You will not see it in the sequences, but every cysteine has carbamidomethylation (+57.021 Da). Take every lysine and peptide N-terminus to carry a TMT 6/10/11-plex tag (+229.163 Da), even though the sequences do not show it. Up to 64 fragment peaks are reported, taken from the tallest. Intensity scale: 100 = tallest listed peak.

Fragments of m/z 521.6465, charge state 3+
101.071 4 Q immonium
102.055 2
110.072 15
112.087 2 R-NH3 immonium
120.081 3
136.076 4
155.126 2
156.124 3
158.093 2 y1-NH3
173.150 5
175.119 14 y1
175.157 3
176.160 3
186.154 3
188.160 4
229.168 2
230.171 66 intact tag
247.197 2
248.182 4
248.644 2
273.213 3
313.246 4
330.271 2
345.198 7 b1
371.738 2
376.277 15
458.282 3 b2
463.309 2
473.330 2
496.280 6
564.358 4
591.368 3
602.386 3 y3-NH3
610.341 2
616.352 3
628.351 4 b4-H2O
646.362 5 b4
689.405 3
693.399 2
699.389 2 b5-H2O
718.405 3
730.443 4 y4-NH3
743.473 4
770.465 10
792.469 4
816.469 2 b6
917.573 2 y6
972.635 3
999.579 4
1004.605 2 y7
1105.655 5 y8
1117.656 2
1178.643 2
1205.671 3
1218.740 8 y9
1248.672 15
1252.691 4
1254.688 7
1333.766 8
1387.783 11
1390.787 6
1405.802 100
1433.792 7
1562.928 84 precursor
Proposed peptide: DITSAVQSKR
Conf.: fairly high, 90%
Not ruled out: none in contention
Modifications: only the fixed ones | Formula: C61[13C]8H121N17[15N]2O21 | Precursor error: -1.1 ppm | Intensity explained: 42% | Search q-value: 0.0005 | Measured neutral mass: 1561.918 Da | Order not shown by the fragments: A5-V6, Q7-K9

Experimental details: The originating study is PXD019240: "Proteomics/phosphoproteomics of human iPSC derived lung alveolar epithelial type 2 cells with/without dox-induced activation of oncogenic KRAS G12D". Organism(s): Homo sapiens. The sample: strain: iPSC line with NKX2-1 GFP and SFTPC tdTomato reporters; material: iPSC-derived alveolar epithelial type 2 cells; genotype: doxycycline-inducible KRAS G12D in AAVS1; extract: whole proteome; tmt mix: doxycycline vs vehicle. The protease used was trypsin. Acquisition instrument: Q Exactive HF-X. Where isotope peaks gave a fragment's charge, it was converted to its singly charged m/z.